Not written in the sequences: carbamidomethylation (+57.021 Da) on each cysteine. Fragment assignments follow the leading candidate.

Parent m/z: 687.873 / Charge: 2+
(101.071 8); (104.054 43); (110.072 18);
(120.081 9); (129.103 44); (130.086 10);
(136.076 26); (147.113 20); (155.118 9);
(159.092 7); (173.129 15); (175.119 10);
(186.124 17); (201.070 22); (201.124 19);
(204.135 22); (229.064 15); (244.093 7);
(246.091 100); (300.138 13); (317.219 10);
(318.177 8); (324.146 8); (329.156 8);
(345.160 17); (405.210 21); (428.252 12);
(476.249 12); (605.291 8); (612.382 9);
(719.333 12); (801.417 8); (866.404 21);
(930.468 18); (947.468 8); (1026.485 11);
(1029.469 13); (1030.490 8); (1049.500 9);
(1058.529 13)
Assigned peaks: y1 = 147.113, y2 = 204.135, y3 = 317.219, b3 = 329.156, b8 = 930.468, b9 = 1058.529, y1-18 = 129.103, y1-17 = 130.086, y2-18 = 186.124, y4-17 = 428.252, immonium Q = 101.071, immonium Y = 136.076
ID: DGRPVYIEQLGK
Certainty: near certain
Formula: C61H99N17O19; Monoisotopic mass: 1373.7303 Da; Intensity explained: 31%; From protein: Sec14 cytosolic factor (NCU02263, Q7S5A2); Protein positions: 115-126; Organism: Neurospora crassa; Precursor neutral mass: 1373.731 Da; Order not shown by the fragments: D1-R3, P4-E8

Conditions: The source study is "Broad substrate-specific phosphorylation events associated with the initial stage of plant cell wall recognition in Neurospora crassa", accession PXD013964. Biological source: Neurospora crassa. Mycelia lysed, reduced, alkylated, trypsin digested, C18 desalted; 200 µg peptides enriched for phosphopeptides by Fe3+-NTA IMAC; label-free LC-MS/MS on Q Exactive (HF) for global and phospho-proteome. Recorded for this sample: strain: FGSC 2489; genotype: wild type; medium: Vogel's salts, pre-grown on 2% sucrose; treatment: D-xylose; dose: 2 mM; time: 2 minute. Cleaved with trypsin.